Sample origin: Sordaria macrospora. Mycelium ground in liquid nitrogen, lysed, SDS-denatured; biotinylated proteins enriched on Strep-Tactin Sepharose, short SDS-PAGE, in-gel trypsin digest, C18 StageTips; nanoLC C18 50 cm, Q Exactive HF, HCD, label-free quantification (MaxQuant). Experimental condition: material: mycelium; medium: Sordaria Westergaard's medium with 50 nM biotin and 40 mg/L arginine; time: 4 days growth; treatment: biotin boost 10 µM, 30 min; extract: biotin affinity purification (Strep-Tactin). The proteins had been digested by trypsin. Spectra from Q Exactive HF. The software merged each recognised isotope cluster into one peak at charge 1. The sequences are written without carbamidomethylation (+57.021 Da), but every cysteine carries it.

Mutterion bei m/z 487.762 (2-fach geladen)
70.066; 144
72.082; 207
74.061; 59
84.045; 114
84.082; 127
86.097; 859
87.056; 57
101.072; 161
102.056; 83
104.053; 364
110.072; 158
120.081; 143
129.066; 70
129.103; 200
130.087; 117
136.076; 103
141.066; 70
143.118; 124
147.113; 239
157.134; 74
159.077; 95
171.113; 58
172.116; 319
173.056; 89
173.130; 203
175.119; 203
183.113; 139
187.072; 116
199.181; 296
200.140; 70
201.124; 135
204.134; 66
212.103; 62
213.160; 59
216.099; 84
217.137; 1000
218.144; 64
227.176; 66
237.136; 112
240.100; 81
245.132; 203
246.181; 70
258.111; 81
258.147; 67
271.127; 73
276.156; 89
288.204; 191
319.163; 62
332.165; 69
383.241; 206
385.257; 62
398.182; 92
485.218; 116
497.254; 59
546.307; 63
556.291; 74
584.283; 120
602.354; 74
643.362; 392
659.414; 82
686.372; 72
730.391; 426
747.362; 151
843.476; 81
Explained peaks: 147.113 = y1 +K; 246.181 = y2 +V; 383.241 = y3 +H; 546.307 = y4 +Y; 643.362 = y5 +P; 730.391 = y6 +S; 843.476 = y7 +L; 245.132 = b2 +ML; 332.165 = b3 +S; 129.103 = y1-H2O; 130.087 = y1-NH3; 217.137 = a2; 173.130 = int(LS-CO); 183.113 = int(LS-H2O); 201.124 = int(LS); 237.136 = int(HV); 398.182 = int(PYH); 485.218 = int(SPYH); 497.254 = int(PYHV); 70.066 = immonium P; 72.082 = immonium V; 84.082 = immonium K-NH3; 86.097 = immonium L/I; 104.053 = immonium M; 110.072 = immonium H; 136.076 = immonium Y
Peptide: MLSPYHVK
Confidence in the match: 0.99
Other contenders: none close
Modifications: none
Share of listed intensity explained: 60%
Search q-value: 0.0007
Protein: Cut9 interacting protein Scn1 (SMACR_01680, A0A8S8ZYQ2)
Position in protein: 209-216
Neutral mass: 973.509 Da
Order taken from the database: none